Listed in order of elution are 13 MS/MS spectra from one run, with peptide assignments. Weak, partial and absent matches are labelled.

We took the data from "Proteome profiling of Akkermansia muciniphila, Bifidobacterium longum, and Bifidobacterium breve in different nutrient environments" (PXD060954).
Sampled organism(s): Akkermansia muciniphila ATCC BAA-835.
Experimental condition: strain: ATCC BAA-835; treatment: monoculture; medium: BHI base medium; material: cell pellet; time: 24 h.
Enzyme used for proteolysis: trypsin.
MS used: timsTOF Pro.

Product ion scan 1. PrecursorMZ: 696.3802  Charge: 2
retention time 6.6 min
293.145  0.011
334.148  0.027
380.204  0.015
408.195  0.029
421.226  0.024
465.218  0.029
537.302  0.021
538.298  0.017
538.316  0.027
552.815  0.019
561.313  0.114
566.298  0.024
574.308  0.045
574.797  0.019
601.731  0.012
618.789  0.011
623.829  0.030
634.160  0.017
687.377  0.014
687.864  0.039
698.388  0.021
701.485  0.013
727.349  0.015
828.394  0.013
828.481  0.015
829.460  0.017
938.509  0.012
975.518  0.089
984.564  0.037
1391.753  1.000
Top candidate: GNVHGVYKPGHVK - 0.90
Formula: C63H98N20O16
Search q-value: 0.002
Peptide ends: one end was not made by the enzyme
Identified fragments: 1391.753 is parent; 561.313 is y10 2+; 687.864 is parent-NH3 2+; 984.564 is y9; 408.195 is b4; 465.218 is b5; 727.349 is b7; 828.481 is y7; 380.204 is a4; 687.377 is parent-H2O 2+

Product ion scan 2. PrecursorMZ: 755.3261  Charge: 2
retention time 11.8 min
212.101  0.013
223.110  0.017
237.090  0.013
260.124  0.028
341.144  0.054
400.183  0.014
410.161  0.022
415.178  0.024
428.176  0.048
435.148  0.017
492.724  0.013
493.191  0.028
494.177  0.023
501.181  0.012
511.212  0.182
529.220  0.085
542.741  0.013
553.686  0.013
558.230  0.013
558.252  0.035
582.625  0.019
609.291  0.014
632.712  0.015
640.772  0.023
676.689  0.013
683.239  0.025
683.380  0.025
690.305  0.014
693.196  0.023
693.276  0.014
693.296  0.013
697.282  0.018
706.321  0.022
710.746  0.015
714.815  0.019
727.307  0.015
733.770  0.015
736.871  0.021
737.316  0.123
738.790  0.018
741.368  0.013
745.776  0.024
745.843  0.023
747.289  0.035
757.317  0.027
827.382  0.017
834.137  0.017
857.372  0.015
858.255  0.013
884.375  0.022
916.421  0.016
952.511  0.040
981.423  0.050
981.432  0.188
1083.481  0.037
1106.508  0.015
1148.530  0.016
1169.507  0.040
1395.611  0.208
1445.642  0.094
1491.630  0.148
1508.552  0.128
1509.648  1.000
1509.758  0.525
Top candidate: NPESTPSW(diox)M(ox)DVAK - 0.75; alternatively other - 0.25
Identified fragments: 1509.648 is parent; 1395.611 is y12; 981.432 is y8; 511.212 is b5-H2O; 529.220 is b5; 341.144 is b3; 428.176 is b4; 1169.507 is y10; 415.178 is PEST internal; 640.772 is y11-H2O 2+; 884.375 is y7; 410.161 is b4-H2O; 400.183 is a4; 212.101 is b2

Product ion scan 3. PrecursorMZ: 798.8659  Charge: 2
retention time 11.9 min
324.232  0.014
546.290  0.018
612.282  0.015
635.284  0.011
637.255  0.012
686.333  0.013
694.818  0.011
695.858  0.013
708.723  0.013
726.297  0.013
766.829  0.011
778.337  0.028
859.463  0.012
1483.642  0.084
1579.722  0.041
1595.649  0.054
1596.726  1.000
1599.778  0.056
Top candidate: IPIQTC(cam)GTN(deam)GDYTR - 0.40; alternatively other - 0.60
Identified fragments: 1596.726 is parent; 1483.642 is y13; 324.232 is b3; 726.297 is y6; 637.255 is y11 2+

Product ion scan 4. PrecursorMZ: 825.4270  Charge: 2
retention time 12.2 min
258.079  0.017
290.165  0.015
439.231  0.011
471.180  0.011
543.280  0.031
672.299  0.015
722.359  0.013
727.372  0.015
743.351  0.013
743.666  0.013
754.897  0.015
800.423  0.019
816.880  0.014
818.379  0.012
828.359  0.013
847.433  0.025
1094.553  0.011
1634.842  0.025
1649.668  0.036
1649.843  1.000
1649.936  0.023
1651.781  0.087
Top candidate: KLEGDEATGAQIVYR - 0.50; alternatively other - 0.50
Identified fragments: 1649.843 is parent; 543.280 is b5; 743.351 is b7

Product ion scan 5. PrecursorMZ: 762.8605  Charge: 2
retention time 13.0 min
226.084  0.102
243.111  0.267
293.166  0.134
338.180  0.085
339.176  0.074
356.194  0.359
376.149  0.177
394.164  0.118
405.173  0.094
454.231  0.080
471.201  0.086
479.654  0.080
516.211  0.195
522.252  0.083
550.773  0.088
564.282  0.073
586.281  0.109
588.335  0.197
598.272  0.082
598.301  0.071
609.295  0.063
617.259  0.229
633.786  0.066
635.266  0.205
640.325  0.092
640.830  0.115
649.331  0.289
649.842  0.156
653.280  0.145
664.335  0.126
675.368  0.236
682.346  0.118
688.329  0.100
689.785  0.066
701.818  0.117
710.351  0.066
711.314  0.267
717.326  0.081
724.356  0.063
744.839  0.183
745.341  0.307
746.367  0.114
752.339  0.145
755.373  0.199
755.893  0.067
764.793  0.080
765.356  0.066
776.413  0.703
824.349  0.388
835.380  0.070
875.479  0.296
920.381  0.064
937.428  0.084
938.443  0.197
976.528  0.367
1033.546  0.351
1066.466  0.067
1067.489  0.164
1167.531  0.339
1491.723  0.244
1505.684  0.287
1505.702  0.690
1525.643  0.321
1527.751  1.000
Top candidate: NQLTELNNEEYR as its M+2 isotope - 0.99
Formula: C63H99N19O25
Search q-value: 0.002
Identified fragments: 824.349 is y6; 356.194 is b3; 1167.531 is y9; 243.111 is b2; 682.346 is b6-NH3; 586.281 is b5; 226.084 is b2-NH3; 338.180 is y2; 937.428 is y7; 1066.466 is y8

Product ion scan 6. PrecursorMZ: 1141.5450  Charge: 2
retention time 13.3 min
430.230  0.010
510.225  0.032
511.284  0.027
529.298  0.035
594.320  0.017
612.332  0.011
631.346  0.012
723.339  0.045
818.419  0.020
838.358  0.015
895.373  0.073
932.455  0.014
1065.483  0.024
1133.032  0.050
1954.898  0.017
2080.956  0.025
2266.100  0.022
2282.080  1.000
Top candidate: TVGATVTSTNGQVGIGDNVSM(ox)EK as its M+1 isotope - 0.45; alternatively TVGATVTSTN(deam)GQVGIGDNVSM(ox)EK - 0.35; alternatively other - 0.20
Deamidation and a 13C precursor both add about 1 Da.
Identified fragments for the leading candidate: 895.373 is y8; 723.339 is y6; 529.298 is b6; 510.225 is y4; 511.284 is b6-H2O; 2080.956 is y21; 1065.483 is y10; 818.419 is b9; 838.358 is y7; 932.455 is b10; 612.332 is b7-H2O; 430.230 is b5

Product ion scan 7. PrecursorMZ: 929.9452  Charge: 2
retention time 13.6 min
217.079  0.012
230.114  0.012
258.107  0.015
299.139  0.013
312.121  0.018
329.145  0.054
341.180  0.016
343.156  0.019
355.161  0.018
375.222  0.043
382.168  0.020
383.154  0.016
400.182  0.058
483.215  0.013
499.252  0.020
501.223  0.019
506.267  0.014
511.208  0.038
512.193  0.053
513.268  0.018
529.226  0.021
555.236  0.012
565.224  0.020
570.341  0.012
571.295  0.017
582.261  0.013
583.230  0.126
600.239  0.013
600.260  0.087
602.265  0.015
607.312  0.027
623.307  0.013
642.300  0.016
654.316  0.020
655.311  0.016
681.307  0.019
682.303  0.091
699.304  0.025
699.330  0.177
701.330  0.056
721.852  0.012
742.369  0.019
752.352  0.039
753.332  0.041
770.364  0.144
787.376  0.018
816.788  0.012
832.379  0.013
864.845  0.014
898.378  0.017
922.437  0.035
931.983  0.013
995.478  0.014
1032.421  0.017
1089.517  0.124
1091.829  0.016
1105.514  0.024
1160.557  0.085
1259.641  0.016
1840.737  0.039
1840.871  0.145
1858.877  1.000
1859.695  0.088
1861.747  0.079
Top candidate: QEAAEAVAPQEQTMLDK - 0.99
Formula: C77H127N21O30S
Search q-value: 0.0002
Peptide ends: one end was not made by the enzyme
Identified fragments: 1858.877 is parent; 699.330 is b7; 770.364 is b8; 583.230 is b6-NH3; 1089.517 is y9; 682.303 is b7-NH3; 600.260 is b6; 1160.557 is y10; 400.182 is b4; 329.145 is b3; 512.193 is b5-NH3; 375.222 is y3; 753.332 is b8-NH3; 752.352 is b8-H2O; 511.208 is b5-H2O; 607.312 is y5; 529.226 is b5; 382.168 is b4-H2O; 742.369 is a8; 312.121 is b3-NH3; 355.161 is PQE internal; 1259.641 is y11; 383.154 is b4-NH3; 258.107 is b2; 995.478 is b10; 506.267 is y4; 483.215 is PQEQ internal; 230.114 is a2; 721.852 is y13-NH3 2+

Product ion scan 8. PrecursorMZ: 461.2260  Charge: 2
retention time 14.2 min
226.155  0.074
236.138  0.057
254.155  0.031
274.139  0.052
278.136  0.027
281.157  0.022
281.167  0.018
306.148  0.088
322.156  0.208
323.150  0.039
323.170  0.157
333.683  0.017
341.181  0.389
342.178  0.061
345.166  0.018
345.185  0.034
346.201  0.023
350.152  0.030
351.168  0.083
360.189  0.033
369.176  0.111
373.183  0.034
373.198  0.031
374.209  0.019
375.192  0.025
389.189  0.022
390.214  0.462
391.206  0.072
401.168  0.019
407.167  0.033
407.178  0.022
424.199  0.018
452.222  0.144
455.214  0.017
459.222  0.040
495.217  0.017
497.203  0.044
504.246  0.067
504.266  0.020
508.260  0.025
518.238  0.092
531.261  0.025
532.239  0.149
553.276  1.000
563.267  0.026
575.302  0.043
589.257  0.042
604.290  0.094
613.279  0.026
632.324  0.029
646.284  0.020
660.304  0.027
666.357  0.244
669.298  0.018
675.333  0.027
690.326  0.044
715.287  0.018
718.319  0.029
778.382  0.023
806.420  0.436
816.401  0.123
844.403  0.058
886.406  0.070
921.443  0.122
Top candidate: DGT(-h2o)IYWGK - 0.75; alternatively D(-h2o)GTIYWGK - 0.15
Same sequence; the site is what is uncertain.
Identified fragments for the leading candidate: 553.276 is y4; 390.214 is y3; 806.420 is y7; 341.181 is a4; 666.357 is y5; 322.156 is YW-CO internal; 532.239 is b5; 452.222 is parent-H2O 2+; 921.443 is parent; 369.176 is b4; 351.168 is b4-H2O; 504.246 is a5; 342.178 is T(-h2o)IY-H2O internal; 690.326 is a6; 373.183 is y3-NH3; 360.189 is T(-h2o)IY internal; 350.152 is YW internal; 718.319 is b6; 333.683 is y5 2+

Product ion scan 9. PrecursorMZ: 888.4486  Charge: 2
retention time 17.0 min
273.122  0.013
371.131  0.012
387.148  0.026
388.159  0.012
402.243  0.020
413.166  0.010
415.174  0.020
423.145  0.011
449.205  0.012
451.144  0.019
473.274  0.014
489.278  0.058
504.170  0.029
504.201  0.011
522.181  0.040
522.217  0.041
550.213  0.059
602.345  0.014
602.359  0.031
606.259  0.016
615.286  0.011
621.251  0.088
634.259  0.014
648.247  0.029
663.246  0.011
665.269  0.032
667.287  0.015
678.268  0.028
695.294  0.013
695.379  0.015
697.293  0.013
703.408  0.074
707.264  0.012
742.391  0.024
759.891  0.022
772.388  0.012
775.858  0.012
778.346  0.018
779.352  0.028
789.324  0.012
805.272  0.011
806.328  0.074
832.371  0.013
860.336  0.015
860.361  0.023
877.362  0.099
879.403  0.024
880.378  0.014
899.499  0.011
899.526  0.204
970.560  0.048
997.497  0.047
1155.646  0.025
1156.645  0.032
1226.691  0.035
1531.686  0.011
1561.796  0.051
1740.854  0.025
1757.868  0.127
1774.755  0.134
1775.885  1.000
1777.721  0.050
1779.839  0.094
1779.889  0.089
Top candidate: VN(deam)GDYAGQAPVTLSLNR - 0.95
Formula: C76H122N22O27
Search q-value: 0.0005
Identified fragments: 1775.885 is parent; 899.526 is y8; 877.362 is b9; 621.251 is b6; 703.408 is y6; 806.328 is b8; 550.213 is b5; 489.278 is y4; 1561.796 is y15; 970.560 is y9; 522.217 is a5; 1226.691 is y12; 1156.645 is y11 isotope; 602.359 is y5; 678.268 is b7; 387.148 is b4; 1155.646 is y11; 402.243 is y3; 451.144 is N(deam)GDY internal; 695.379 is y13 2+; 860.336 is b9-NH3; 772.388 is y15-H2O 2+

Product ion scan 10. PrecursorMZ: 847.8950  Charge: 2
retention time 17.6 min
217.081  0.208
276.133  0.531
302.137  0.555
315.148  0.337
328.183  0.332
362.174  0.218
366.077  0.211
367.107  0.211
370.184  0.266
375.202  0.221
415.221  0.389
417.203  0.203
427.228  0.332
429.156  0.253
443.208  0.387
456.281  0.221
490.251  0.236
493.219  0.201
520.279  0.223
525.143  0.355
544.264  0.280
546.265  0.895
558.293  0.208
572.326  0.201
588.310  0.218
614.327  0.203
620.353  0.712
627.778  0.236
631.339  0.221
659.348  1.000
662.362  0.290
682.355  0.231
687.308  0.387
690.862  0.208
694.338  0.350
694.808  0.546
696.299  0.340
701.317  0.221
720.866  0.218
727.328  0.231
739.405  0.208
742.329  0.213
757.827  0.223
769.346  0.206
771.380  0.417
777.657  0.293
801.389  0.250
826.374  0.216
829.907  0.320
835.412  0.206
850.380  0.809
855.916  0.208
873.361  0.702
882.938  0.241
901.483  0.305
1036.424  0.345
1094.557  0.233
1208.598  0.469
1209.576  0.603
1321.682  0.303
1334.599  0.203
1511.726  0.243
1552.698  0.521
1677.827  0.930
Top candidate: AAFQQIYDAEYGYR - 0.40; alternatively other - 0.60
Identified fragments: 659.348 is b6; 546.265 is b5; 873.361 is y7; 694.808 is y11-NH3 2+; 1552.698 is y12; 687.308 is y5; 1036.424 is y8

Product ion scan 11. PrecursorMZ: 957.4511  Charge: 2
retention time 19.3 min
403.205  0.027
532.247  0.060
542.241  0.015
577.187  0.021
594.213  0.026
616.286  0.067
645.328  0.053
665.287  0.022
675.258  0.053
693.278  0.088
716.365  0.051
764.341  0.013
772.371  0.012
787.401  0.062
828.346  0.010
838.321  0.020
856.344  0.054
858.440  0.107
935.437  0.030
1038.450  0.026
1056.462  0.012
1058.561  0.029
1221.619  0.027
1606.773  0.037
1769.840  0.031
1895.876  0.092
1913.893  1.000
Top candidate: IEESTGFTLYGVPC(cam)PSR as its M+1 isotope - 0.85; alternatively other - 0.15
Formula: C84H129N21O28S
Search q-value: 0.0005
Identified fragments: 616.286 is y5; 935.437 is y8; 542.241 is b5-H2O; 764.341 is b7; 772.371 is y7

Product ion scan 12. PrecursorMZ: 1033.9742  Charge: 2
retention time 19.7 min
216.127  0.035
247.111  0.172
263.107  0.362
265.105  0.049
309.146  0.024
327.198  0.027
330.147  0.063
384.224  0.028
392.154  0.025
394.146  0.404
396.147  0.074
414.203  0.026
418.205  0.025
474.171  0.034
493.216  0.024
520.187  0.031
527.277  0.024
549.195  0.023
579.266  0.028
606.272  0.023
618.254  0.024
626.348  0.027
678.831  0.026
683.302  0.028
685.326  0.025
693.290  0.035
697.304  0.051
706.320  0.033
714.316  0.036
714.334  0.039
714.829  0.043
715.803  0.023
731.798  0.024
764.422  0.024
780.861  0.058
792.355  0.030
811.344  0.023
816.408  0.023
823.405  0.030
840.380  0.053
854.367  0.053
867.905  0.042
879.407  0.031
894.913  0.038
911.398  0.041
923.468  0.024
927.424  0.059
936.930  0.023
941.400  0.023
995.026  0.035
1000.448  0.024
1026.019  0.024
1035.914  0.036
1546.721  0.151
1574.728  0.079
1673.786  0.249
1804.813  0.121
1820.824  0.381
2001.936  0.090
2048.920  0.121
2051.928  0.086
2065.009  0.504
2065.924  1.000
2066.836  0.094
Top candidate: VNLIGEHTDYNNGFVM(ox)PM - 0.70; alternatively VNLIGEHTDYNNGFVMPM(ox) - 0.15; alternatively VNLIGEHTDYNNGFVMP(ox)M - 0.05; alternatively other - 0.10
Same sequence; the site is what is uncertain.
Identified fragments for the leading candidate: 394.146 is y3; 1820.824 is b16; 1673.786 is b15; 247.111 is y2; 1546.721 is a14; 1574.728 is b14; 330.147 is y3-CH4SO; 927.424 is y16 2+; 697.304 is y6; 714.334 is b13 2+; 327.198 is b3; 626.348 is b6; 418.205 is NGFV internal; 392.154 is YNN internal; 493.216 is y4; 811.344 is y7

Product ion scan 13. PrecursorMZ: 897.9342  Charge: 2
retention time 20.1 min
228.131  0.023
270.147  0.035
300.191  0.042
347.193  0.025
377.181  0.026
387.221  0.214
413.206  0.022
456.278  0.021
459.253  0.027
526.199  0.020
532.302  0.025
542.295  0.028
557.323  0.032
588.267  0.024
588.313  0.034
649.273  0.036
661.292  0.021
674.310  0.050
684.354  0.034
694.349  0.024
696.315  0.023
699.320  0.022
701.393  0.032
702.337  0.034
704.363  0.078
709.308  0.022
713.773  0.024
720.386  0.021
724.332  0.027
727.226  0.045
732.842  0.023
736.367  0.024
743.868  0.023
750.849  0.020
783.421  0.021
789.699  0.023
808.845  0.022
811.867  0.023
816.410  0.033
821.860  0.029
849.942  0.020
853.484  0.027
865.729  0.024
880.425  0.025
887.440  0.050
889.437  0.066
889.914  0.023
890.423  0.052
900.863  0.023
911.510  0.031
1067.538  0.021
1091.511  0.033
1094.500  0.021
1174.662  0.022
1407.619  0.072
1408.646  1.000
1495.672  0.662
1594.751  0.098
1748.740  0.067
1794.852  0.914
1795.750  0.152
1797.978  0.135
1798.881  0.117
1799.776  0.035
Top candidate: SIVSPGYGW(diox)DLGELNR - 0.40; alternatively other - 0.60
Identified fragments: 1408.646 is y12; 1794.852 is parent; 1495.672 is y13; 387.221 is b4; 1594.751 is y14; 704.363 is b7; 889.437 is parent-NH3 2+; 300.191 is b3; 588.313 is y5; 684.354 is y6-NH3; 1091.511 is y9; 816.410 is y7; 701.393 is y6; 696.315 is y12-NH3 2+; 228.131 is LN internal; 1094.500 is b10